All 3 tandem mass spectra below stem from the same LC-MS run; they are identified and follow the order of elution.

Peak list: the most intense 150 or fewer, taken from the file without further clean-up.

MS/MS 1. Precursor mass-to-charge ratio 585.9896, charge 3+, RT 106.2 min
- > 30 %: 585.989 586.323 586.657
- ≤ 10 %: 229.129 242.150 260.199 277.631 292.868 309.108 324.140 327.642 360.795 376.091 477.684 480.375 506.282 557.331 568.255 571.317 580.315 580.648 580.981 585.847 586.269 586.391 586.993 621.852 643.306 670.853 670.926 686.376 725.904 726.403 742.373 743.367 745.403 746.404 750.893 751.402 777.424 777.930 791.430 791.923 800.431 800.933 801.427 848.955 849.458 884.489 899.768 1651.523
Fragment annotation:
745.403: y7
557.331: y10 2+
621.852: y11 2+
686.376: y12 2+
750.893: y13 2+
800.431: y14 2+
643.306: b5
742.373: b6
506.282: b8 2+
725.904: b13 2+
791.430: b14 2+
791.923: y14-NH3 2+
580.315: precursor-NH3 3+
585.989: precursor 3+
242.150: int LAG
580.648: precursor-NH3 3+ iso1
580.981: precursor-NH3 3+ iso2
586.323: precursor 3+ iso1
586.657: precursor 3+ iso2
586.993: precursor 3+ iso3
726.403: b13 2+ iso1
746.404: y7 iso1
800.933: y14 2+ iso1
Matches:
* RVEEEVIRPTLAGMR - 99%

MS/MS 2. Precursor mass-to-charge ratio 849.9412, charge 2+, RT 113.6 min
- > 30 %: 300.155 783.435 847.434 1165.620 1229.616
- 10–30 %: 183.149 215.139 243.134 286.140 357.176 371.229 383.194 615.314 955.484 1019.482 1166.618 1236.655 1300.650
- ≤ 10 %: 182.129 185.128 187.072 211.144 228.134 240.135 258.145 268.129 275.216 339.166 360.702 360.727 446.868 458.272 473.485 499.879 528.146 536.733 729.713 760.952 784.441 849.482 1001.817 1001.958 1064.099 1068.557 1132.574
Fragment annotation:
847.434: y7
1019.482: y9
1132.574: y10
1229.616: y11
615.314: y11 2+
1300.650: y12
243.134: b2
300.155: b3
458.272: y4-CH4SO
783.435: y7-CH4SO
955.484: y9-CH4SO
1165.620: y11-CH4SO
1236.655: y12-CH4SO
215.139: a2
228.134: int GVA
268.129: int EGV-H2O
286.140: int EGV
357.176: int EGVA
383.194: int PLGD
784.441: y7-CH4SO iso1
1166.618: y11-CH4SO iso1
Matches:
* IEGVAPLGDPVEM[Oxidation]TVR - 90%

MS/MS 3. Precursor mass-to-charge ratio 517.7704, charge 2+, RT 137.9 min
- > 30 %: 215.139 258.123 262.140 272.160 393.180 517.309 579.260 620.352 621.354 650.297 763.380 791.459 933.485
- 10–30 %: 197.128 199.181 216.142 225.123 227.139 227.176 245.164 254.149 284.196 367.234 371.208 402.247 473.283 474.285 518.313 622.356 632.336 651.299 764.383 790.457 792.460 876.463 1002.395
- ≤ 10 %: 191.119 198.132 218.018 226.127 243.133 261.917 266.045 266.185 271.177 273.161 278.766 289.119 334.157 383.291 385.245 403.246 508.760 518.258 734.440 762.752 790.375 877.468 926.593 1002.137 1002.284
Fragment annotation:
262.140: y2
393.180: y3
579.260: y4
650.297: y5
763.380: y6
876.463: y7
933.485: y8
272.160: b3
385.245: b4
254.149: b3-H2O
367.234: b4-H2O
508.760: precursor-H2O 2+
199.181: int LL-CO
227.176: int LL
258.123: int AW
284.196: int GLL
371.208: int LAW
273.161: b3 iso1
651.299: y5 iso1
764.383: y6 iso1
877.468: y7 iso1
Matches:
* TGLLAWMDK - 99%

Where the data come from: Derived from Chlorobaculum tepidum TLS. Recorded for this sample: material: whole cell lysate; time: 20 hours post incubation. The peptides come from proteins digested with trypsin. Spectra were acquired by HCD fragmentation.